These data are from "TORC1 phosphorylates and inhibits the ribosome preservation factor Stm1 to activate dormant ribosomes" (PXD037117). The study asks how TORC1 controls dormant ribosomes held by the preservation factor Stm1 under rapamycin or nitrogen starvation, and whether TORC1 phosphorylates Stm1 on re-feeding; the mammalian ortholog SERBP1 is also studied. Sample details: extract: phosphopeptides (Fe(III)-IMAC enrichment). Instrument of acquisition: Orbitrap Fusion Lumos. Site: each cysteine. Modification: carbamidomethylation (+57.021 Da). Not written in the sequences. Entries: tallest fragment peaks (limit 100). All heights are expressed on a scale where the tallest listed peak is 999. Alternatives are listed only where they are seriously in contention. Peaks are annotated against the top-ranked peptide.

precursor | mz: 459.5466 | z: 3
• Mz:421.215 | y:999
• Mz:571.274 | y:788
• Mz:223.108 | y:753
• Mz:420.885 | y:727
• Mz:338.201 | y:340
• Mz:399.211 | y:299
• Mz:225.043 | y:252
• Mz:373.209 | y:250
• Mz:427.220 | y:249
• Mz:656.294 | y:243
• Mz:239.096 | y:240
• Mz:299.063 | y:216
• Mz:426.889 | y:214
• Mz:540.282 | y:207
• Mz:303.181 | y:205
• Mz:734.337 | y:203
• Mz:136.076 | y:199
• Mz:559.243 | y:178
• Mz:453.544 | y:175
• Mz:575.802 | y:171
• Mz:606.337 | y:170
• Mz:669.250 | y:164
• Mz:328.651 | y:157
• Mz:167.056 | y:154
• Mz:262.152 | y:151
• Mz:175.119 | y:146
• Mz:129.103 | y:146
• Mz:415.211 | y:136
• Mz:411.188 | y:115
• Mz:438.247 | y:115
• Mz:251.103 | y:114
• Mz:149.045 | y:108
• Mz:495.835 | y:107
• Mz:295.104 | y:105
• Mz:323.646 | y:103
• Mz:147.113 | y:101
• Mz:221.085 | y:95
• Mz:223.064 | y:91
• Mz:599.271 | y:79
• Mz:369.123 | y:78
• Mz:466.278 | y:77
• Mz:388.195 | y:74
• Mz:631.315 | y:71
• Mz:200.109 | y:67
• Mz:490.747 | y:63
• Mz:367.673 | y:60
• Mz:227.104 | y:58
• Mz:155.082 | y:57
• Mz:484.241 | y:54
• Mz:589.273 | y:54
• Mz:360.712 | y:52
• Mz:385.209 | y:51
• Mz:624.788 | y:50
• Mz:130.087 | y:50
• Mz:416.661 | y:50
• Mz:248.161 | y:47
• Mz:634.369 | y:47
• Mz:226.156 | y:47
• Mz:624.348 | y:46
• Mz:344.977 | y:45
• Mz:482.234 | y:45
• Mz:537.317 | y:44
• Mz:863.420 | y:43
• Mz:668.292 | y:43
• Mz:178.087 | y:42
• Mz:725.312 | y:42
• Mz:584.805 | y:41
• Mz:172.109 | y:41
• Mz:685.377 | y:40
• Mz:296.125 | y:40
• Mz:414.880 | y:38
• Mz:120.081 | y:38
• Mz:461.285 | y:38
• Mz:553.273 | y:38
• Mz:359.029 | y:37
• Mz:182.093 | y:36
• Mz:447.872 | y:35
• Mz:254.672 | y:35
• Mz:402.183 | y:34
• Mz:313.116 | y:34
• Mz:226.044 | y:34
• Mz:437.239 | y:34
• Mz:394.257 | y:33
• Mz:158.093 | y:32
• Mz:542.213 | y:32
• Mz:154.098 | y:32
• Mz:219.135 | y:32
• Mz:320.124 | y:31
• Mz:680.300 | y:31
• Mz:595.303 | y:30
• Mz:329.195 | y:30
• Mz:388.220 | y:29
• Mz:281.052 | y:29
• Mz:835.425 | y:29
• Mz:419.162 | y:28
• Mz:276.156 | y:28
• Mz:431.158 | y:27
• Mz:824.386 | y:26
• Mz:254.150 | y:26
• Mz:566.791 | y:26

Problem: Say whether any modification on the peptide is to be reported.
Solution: Yep: phosphorylation on S6.

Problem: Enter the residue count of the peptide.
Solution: 11 residues in total.

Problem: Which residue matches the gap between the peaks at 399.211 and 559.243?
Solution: The gap is 160.032, which matches cysteine (C) with carbamidomethylation, residue mass 160.031.

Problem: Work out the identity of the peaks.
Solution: y3 = 399.21, precursor-98^3+ isotope = 427.22, y5 = 656.29, precursor-98^3+ = 426.89, y9-98^2+ = 540.28, y4 = 559.24, precursor-18^3+ = 453.54, y10-98^2+ = 575.80, y5^2+ = 328.65, y2 = 262.15, y1 = 175.12, b4-17 = 438.25, y8-98^2+ = 490.75, y9^2+ = 589.27, b7-98^2+ = 360.71, y10^2+ = 624.79, b5-17 = 537.32, y6-98 = 725.31, a2 = 172.11, b2-18 = 182.09, y1-17 = 158.09, y4-17 = 542.21, b4-18^2+ = 219.14, y7-98 = 824.39

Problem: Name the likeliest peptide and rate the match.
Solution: QAVRVS[Phospho]PCHSR
Match probability: 99%